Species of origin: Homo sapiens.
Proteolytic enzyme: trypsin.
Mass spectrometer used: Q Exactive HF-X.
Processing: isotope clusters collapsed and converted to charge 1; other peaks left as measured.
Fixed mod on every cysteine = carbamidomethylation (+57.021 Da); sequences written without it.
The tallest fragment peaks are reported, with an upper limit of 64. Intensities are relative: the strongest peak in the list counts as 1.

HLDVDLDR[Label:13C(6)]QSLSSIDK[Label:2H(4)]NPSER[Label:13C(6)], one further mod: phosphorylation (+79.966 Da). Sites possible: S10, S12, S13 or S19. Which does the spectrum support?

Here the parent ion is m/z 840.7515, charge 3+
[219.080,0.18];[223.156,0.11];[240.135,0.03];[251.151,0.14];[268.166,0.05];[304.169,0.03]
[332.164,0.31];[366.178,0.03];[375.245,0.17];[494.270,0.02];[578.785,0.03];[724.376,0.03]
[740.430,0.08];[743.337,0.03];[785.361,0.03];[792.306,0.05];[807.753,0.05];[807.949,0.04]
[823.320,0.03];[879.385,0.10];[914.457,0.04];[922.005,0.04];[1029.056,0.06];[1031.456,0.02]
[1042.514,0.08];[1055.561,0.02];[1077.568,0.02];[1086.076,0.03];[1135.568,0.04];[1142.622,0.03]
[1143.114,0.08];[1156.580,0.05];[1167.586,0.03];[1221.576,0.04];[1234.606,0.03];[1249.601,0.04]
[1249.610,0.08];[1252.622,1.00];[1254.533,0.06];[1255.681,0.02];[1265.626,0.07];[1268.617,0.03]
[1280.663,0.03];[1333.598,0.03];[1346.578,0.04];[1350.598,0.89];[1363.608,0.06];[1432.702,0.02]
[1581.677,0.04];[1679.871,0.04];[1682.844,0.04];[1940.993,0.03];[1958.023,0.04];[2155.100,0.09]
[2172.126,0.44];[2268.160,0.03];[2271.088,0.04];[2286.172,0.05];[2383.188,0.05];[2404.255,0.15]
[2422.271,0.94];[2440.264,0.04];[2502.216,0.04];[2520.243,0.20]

The modification is assigned to S10: HLDVDLDR[Label:13C(6)]QS[Phospho]LSSIDK[Label:2H(4)]NPSER[Label:13C(6)]. On the basis of y10 at 1142.622 and y11 at 1255.681, the site that fits is S10, not S12. The signal assigned to y9 at 1055.561, y10 at 1142.622 and y11 at 1255.681 is compatible with S10 and not with S13. S10, not S19, is consistent with y4 at 494.270, y6 at 740.430 and y10 at 1142.622.

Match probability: 95%
Also possible: HLDVDLDR[Label:13C(6)]QSLS[Phospho]SIDK[Label:2H(4)]NPSER[Label:13C(6)] (confidence 5%)
Fragment assignments (first sequence):
494.270: y4
740.430: y6
1055.561: y9
1142.622: y10
1255.681: y11
914.457: y15++
1940.993: y16
2155.100: y18
1135.568: y19++
2383.188: y20
251.151: b2
366.178: b3
807.949: y14-H3PO4++
922.005: y16-H3PO4++
1958.023: y17-H3PO4
1029.056: y18-H3PO4++
2172.126: y19-H3PO4
1143.114: y20-H3PO4++
1167.586: b10-H3PO4
1280.663: b11-H3PO4
1682.844: b15-H3PO4
223.156: a2
2520.243: precursor